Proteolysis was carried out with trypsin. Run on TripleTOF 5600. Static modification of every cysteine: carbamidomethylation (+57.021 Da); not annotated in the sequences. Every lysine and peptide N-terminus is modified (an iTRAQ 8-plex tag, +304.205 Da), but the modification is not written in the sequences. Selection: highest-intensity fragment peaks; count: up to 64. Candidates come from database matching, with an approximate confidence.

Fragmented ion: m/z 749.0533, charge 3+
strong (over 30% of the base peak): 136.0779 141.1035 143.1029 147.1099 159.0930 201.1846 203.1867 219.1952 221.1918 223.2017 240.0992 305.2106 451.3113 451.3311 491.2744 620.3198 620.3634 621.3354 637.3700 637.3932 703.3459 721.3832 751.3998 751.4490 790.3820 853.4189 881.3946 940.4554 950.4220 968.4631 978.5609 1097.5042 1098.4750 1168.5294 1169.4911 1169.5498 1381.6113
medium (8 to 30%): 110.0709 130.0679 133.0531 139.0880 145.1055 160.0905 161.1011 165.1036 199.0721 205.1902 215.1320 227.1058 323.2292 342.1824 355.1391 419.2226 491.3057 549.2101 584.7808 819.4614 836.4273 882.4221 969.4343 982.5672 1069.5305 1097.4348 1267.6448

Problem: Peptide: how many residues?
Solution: The peptide has 13 residues.

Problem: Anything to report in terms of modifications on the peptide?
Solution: No, none to report.

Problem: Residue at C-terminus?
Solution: That is lysine (K).

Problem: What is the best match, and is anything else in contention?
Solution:
* WETCSEAVNINWK (confidence 0.99)

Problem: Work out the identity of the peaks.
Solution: {"immonium W": 159.0930, "tag ion": 305.2106, "y1": 451.3113, "y2-NH3": 620.3634, "y2": 637.3932, "b3": 721.3832, "y3": 751.4490, "a5": 940.4554, "b5-H2O": 950.4220, "b5": 968.4631, "y5": 978.5609, "b6": 1097.5042, "b7": 1168.5294, "b9": 1381.6113}

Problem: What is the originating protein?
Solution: Carboxypeptidase (Ahy_A01g001402, A0A445EN51), residues 342 to 354.

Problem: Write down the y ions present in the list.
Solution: y1, y2, y3 and y5.

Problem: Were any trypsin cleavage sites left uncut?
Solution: None were missed.